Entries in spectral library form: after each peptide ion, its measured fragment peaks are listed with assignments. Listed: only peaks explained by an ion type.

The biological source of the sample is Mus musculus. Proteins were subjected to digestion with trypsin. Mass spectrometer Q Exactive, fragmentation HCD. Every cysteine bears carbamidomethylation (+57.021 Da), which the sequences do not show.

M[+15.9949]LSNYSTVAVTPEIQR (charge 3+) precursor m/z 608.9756
136.0750 49 imm Y
171.1117 22 internal VA
175.1184 36 y1
197.1282 18 b2-CH4SO
199.1078 12 internal TP
201.1219 14 internal LS
321.6796 18 y5 2+
416.2598 28 y3
545.3006 13 y4
625.2631 21 b5
642.3563 100 y5
743.4022 33 y6
842.4688 31 y7
913.5074 36 y8
Confidence: confident, 99%

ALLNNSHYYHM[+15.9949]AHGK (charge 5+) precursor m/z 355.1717
129.1016 54 y1-H2O
130.0858 19 y1-NH3
136.0749 79 imm Y
147.1123 25 y1
157.1329 100 a2
185.1276 17 b2
186.1226 10 y2-H2O
204.1335 29 y2
316.6654 10 y6-CH4SO 2+
341.1921 21 y3
348.6653 14 y6 2+
412.2280 14 y4
495.2666 23 y5-CH4SO
559.2616 11 y5
632.3233 10 y6-CH4SO
958.4451 13 y8-CH4SO
1022.4456 10 y8
Confidence: confident, 99%

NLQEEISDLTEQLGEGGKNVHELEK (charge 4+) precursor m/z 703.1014
197.1282 16 internal LT-H2O
200.1391 100 a2
201.1234 14 internal IS
203.0659 12 internal SD
203.1021 9 internal TE-CO
213.0867 11 internal TE-H2O
215.1387 14 internal LT
228.1339 23 b2
231.0974 20 internal TE
240.0977 23 internal QE-H2O
241.0816 24 internal EE-H2O
242.1494 11 internal LQ
258.1083 31 internal QE
258.1444 17 y2-H2O
259.0921 16 internal EE
276.1553 16 y2
316.1503 10 internal ISD
339.1661 10 b3-NH3
356.1926 29 b3
359.1559 14 internal TEQ
369.1400 11 internal QEE-H2O
387.1506 19 internal QEE
389.2393 22 y3
485.2350 16 b4
500.2343 9 internal LQEE
518.2818 19 y4
555.7993 14 y10 2+
597.2497 11 b5-NH3
614.2776 33 b5
648.8309 61 y12 2+
655.3409 27 y5
705.3732 33 y13 2+
710.3340 8 b6-NH3
727.3593 18 b6
754.4119 10 y6
760.3959 12 y14-H2O 2+
760.8905 35 y14-NH3 2+
769.4027 22 y14 2+
824.9165 14 y15-H2O 2+
833.9232 30 y15 2+
868.4514 20 y7
884.4476 48 y16 2+
929.4222 12 b8
940.9898 18 y17 2+
998.5021 11 y18 2+
1033.0142 9 y19-H2O 2+
1042.0177 32 y19 2+
1053.5671 8 y9
1110.5897 29 y10
1296.6556 42 y12
1409.7329 14 y13
Confidence: confident, 99%

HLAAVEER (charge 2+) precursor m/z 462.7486
72.0813 9 imm V
84.0448 4 imm E-H2O
86.0967 13 imm L/I
102.0552 3 imm E
110.0713 100 imm H
112.0870 4 imm R-NH3
158.0920 4 y1-NH3
175.1187 20 y1
223.1550 66 a2
229.1195 1 internal VE
242.1490 1 internal AAV
251.1500 39 b2
256.1656 1 internal LAA
286.1506 1 y2-H2O
287.1348 2 y2-NH3
304.1608 18 y2
304.1771 7 b3-H2O
322.1865 4 b3
393.2246 3 b4
416.1767 2 y3-NH3
532.2720 2 y4
603.3097 10 y5
657.3160 2 y6-NH3
674.3463 61 y6
787.4307 24 y7
Confidence: confident, 99%

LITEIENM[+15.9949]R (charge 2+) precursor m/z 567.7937
84.0447 7 imm E-H2O
86.0966 100 imm L/I
112.0870 6 imm R-NH3
175.1180 11 y1
199.1798 54 a2
227.1744 16 b2
372.1983 5 y3-CH4SO
436.1949 9 y3
501.2416 7 y4-CH4SO
565.2393 6 y4
678.3196 11 y5
743.3602 14 y6-CH4SO
844.4137 44 y7-CH4SO
908.4140 13 y7
Confidence: confident, 99%